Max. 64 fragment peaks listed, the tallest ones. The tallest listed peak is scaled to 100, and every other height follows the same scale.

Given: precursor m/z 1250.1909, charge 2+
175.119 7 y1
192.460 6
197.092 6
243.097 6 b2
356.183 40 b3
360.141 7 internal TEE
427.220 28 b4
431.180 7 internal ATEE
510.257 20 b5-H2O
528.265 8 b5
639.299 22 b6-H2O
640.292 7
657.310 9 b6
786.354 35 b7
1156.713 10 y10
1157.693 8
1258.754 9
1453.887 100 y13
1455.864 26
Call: (+42.01)-AELATEEFLPVTPILEGFVILR [tentative]

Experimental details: Sample source (organism): Homo sapiens. Formaldehyde cross-linking, lysis with bortezomib, anti-FLAG agarose pull-down, 3xFLAG peptide elution, decrosslinking in LDS buffer, short SDS-PAGE, in-gel trypsin digestion, LC-MS/MS on Q Exactive. Digest: trypsin. Data were collected with HCD fragmentation on Q Exactive.